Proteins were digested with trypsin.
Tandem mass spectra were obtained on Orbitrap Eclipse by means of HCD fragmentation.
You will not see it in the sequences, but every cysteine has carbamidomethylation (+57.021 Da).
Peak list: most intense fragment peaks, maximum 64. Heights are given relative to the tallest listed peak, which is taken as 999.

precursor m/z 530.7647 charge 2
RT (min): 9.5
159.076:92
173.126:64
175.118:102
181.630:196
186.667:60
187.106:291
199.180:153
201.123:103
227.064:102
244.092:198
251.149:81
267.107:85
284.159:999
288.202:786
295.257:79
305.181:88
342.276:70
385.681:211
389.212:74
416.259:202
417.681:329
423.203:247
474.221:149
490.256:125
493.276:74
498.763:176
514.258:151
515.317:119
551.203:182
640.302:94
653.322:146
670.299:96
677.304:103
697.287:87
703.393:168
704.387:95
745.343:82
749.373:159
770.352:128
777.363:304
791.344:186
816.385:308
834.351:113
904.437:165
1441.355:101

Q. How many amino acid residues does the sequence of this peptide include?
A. Length: 9 residues.

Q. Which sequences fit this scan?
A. {"ILHEM[+15.9949]HPPA": 0.99}

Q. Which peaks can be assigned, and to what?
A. 187.11 (y2) | 199.18 (a2) | 284.16 (y3) | 385.68 (y7-CH4SO++) | 417.68 (y7++) | 474.22 (y8++) | 493.28 (b4) | 498.76 (parent-CH4SO++) | 551.20 (int. HEM[+15.9949]H) | 640.30 (b5) | 697.29 (y6) | 749.37 (a6) | 770.35 (y7-CH4SO) | 777.36 (b6) | 834.35 (y7)

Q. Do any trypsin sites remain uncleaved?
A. None present.

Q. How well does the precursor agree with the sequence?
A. With a calculated m/z of 530.7659, the error comes to -2.2 ppm.

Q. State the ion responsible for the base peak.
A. The identity of the m/z 284.159 peak is y3: the last 3 residues (PPA), charge 1+.

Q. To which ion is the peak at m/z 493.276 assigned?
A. The ion observed at m/z 493.276 is b4. It represents the first 4 residues (ILHE), charge 1+.